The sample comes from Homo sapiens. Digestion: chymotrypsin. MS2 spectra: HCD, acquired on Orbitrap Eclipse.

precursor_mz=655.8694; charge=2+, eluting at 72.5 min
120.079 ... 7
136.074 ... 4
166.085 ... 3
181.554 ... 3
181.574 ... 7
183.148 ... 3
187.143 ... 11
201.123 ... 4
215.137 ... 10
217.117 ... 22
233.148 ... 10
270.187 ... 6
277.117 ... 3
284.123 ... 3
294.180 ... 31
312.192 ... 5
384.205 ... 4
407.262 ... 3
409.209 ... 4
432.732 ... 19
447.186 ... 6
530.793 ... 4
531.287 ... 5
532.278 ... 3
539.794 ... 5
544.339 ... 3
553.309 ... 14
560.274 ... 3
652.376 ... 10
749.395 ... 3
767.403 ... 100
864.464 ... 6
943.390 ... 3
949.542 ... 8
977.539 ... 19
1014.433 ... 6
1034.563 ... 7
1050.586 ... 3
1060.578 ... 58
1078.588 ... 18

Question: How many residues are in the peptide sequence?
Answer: A total of 12 residues.

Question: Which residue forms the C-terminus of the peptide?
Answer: The residue is threonine (T).

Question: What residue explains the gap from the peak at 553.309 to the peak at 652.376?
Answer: It works out to 99.067, which fits valine (V) (residue mass 99.068).

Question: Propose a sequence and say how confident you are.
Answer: RIPADVDPLTIT
Confidence: 99%

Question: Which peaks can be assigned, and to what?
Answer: 215.137 is y2-H2O, 233.148 is y2, 284.123 is internal PAD, 294.180 is internal PLT-H2O, 312.192 is internal PLT, 384.205 is b7(2+), 432.732 is b8(2+), 530.793 is b10-H2O(2+), 531.287 is b10-NH3(2+), 539.794 is b10(2+), 553.309 is b5, 652.376 is b6, 749.395 is b7-H2O, 767.403 is b7, 864.464 is b8, 949.542 is a9, 977.539 is b9, 1050.586 is a10, 1060.578 is b10-H2O, 1078.588 is b10